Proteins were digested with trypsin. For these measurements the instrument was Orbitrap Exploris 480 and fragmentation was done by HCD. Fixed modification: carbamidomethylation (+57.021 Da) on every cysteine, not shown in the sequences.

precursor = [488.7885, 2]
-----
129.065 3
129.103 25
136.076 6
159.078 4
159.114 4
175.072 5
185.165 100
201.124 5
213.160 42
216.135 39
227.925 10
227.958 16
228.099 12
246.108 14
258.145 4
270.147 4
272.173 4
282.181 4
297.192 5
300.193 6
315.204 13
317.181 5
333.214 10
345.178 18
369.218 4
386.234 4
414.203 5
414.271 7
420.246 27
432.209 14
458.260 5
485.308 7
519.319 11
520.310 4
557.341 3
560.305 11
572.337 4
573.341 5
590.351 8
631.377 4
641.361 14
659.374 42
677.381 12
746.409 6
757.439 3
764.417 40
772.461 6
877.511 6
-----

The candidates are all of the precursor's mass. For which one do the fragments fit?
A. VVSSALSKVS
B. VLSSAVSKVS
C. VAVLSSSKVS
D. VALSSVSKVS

Final answer: B, VLSSAVSKVS.

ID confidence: 0.99
Assigned peaks: a_2 at 185.17; y_7-H2O at 659.37; b_2 at 213.16; y_8 at 764.42; internal SK at 216.14; y_4 at 420.25; internal SSAV at 345.18; internal SSA at 246.11; y_3-H2O at 315.20; y_7 at 677.38; internal SSA-H2O at 228.10; y_5 at 519.32; y_3 at 333.21; y_6 at 590.35; internal VSKV at 414.27; b_8 at 772.46; y_8-H2O at 746.41; y_9 at 877.51; b_3 at 300.19; b_5 at 458.26; internal SS at 175.07; internal LS at 201.12; internal SAV at 258.15; b_3-H2O at 282.18; y_6-H2O at 572.34; b_4-H2O at 369.22; internal SA at 159.08